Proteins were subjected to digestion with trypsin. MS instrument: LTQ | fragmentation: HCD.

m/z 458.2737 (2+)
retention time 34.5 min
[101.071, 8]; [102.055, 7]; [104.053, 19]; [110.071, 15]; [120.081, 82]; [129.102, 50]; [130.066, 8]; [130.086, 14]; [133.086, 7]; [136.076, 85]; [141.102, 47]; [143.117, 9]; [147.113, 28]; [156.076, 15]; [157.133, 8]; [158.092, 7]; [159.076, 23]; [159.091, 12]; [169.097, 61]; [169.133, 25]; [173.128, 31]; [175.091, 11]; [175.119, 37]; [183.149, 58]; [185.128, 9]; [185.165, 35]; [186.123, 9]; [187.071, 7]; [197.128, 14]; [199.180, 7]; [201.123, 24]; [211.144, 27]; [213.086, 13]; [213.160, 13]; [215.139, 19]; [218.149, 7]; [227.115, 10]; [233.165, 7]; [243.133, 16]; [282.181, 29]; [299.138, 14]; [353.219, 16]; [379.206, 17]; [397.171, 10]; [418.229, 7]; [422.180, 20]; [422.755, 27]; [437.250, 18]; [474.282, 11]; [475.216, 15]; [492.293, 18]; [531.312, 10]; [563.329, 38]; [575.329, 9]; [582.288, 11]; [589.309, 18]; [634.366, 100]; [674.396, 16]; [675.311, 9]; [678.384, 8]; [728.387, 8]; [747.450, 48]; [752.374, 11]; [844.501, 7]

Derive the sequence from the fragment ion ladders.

For precursor m/z 458.2737 and charge 2+: neutral mass 914.533 Da.

From a start of water plus a proton (19.018), the y ions read from the C-terminal end:
y1 175.119: +156.101 = R
y3 379.206: +204.087 = possibly F + G (order not shown)
y4 492.293: +113.087 = L/I
y5 563.329: +71.036 = A
y6 634.366: +71.037 = A
y7 747.450: +113.084 = L/I
y8 844.501: +97.051 = P
Remaining mass between the last y ion and MH+: 71.04 = A

b ions in order from the N-terminus, measured from a proton (1.007):
b2 169.097: +168.090 = possibly A + P (order not shown)
b3 282.181: +113.084 = L/I
b4 353.219: +71.038 = A

The steps fix APLAAL<gap 204.087>R, where a mass stands for residues that they leave open. L stands for leucine or isoleucine, which have the same mass.

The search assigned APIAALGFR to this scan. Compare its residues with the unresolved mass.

204.087 Da is GF, whose residues add up to 204.090.
Total: 914.534 Da calculated, 914.533 Da from the precursor.

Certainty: 99%
Identified fragments: [(120.081, "imm(F)"), (141.102, "a2"), (158.092, "y1-NH3"), (169.097, "b2"), (175.119, "y1"), (282.181, "b3"), (353.219, "b4"), (379.206, "y3"), (422.755, "y8++"), (474.282, "y4-H2O"), (492.293, "y4"), (563.329, "y5"), (634.366, "y6"), (747.450, "y7"), (844.501, "y8")]